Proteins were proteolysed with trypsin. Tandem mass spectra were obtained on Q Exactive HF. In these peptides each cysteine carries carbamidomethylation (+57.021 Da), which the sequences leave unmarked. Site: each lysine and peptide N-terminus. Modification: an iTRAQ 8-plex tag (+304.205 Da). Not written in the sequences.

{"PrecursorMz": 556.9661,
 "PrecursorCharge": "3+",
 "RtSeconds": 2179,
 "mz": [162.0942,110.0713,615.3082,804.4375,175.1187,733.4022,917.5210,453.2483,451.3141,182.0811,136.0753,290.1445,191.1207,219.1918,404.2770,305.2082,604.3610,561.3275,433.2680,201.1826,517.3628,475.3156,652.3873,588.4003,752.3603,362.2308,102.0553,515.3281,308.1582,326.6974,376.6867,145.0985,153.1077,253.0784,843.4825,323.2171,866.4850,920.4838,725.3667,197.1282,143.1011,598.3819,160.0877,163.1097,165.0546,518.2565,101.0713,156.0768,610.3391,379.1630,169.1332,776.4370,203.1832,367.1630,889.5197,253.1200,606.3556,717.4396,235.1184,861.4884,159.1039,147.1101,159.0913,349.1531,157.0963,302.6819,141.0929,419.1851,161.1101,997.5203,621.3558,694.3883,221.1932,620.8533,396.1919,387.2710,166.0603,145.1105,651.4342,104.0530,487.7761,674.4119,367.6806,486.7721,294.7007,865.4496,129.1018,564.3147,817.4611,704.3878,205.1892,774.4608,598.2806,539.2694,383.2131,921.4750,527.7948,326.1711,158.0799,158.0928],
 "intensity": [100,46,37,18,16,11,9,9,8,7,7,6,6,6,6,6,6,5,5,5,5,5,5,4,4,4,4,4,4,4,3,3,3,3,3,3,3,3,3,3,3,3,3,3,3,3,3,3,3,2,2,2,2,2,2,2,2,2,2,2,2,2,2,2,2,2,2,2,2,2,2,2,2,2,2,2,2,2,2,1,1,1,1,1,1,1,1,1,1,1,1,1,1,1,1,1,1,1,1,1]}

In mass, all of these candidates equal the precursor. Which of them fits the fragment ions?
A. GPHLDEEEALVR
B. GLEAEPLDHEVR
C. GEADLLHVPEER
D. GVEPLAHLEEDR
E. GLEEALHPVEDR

Answer: E
Matches (b and y ions) = 3 for A, 6 for B, 2 for C, 5 for D and 16 for E.

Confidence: near certain
Marked peaks:
ion	m/z
Imm-E	102.0553
Imm-H	110.0713
y1-NH3+	158.0928
y1+	175.1187
y2+	290.1445
y5++	308.1582
internal-PVE	326.1711
b1+	362.2308
y6-H2O++	367.6806
y6++	376.6867
y3+	419.1851
b2+	475.3156
y4+	518.2565
b7++	527.7948
y5-NH3+	598.2806
b3+	604.3610
y5+	615.3082
b4+	733.4022
y6+	752.3603
b5+	804.4375
y7+	865.4496
b6+	917.5210